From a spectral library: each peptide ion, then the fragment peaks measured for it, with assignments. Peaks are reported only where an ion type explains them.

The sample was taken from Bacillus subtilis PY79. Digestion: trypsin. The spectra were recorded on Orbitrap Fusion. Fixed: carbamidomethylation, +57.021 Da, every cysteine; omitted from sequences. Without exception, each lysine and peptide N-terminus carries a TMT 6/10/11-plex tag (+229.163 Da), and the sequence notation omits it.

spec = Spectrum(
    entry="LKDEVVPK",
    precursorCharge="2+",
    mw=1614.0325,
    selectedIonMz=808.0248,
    masses=[1615.043, 473.330, 944.583, 230.171, 815.541, 1043.652, 1142.720, 1015.657, 1114.724, 916.588, 376.277, 700.514, 572.399, 343.255, 522.330, 315.260, 1272.788, 672.520, 800.505, 571.865, 701.405],
    heights=[100, 94, 84, 67, 63, 58, 48, 33, 18, 18, 14, 12, 9, 8, 8, 7, 7, 6, 5, 5, 5],
    ion=["precursor", "y2", "b4", "intact tag", "b3", "b5", "b6", "a5", "a6", "a4", "y1", "b2", "y3", "b1", "b5(2+)", "a1", "y7", "a2", "y5", "b6(2+)", "internal KDEV"]
)
Assignment confidence: 0.99

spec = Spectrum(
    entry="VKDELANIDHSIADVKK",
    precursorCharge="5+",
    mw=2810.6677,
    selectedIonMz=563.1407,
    masses=[1456.847, 1228.731, 1218.783, 1114.689, 1018.669, 1131.753, 110.071, 930.570, 1043.644, 230.170, 832.606, 801.525, 376.277, 1355.845, 1593.909, 1662.927, 1200.734, 947.630, 1337.834, 1015.651, 1341.817],
    heights=[100, 97, 63, 52, 47, 43, 42, 41, 39, 39, 36, 31, 24, 20, 20, 16, 16, 14, 14, 13, 13],
    ion=["b9", "b7", "y7", "b6", "y5", "y6", "imm H", "b4", "b5", "intact tag", "y3", "b3", "y1", "y8", "b10", "b11-H2O", "a7", "y4", "y8-H2O", "a5", "b8"]
)
Assignment confidence: 0.99